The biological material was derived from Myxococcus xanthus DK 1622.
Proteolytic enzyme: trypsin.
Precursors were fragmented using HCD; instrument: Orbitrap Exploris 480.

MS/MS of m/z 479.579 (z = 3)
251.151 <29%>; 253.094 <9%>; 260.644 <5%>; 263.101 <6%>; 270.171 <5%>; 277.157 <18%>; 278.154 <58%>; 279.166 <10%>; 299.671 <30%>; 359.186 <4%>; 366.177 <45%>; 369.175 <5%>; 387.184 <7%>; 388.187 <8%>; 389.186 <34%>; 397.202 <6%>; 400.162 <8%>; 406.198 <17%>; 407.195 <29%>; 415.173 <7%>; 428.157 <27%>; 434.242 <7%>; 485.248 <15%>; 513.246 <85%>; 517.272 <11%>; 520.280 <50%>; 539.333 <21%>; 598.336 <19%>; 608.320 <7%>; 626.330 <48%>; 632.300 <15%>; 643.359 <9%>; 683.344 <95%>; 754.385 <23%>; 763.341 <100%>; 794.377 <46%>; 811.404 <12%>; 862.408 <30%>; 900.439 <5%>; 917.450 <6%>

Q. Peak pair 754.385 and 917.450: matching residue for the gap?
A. Gap of 163.065 observed, consistent with residue mass 163.063 for tyrosine (Y).

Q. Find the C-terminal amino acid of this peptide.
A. That is lysine (K).

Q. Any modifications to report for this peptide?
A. Nope.

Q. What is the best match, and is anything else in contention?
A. {"LHDFLQYLEMK": "99%"}

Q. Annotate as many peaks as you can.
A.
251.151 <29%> [b2]; 253.094 <9%> [internal HD]; 260.644 <5%> [y4++]; 263.101 <6%> [internal DF]; 270.171 <5%> [?]; 277.157 <18%> [internal YL]; 278.154 <58%> [y2]; 279.166 <10%> [?]; 299.671 <30%> [?]; 359.186 <4%> [?]; 366.177 <45%> [b3]; 369.175 <5%> [?]; 387.184 <7%> [?]; 388.187 <8%> [internal YLE-H2O]; 389.186 <34%> [y3-H2O]; 397.202 <6%> [y6-H2O++]; 400.162 <8%> [internal HDF]; 406.198 <17%> [internal YLE]; 407.195 <29%> [y3]; 415.173 <7%> [?]; 428.157 <27%> [?]; 434.242 <7%> [?]; 485.248 <15%> [a4]; 513.246 <85%> [b4]; 517.272 <11%> [?]; 520.280 <50%> [y4]; 539.333 <21%> [?]; 598.336 <19%> [a5]; 608.320 <7%> [b5-H2O]; 626.330 <48%> [b5]; 632.300 <15%> [?]; 643.359 <9%> [?]; 683.344 <95%> [y5]; 754.385 <23%> [b6]; 763.341 <100%> [?]; 794.377 <46%> [y6-NH3]; 811.404 <12%> [y6]; 862.408 <30%> [?]; 900.439 <5%> [?]; 917.450 <6%> [b7]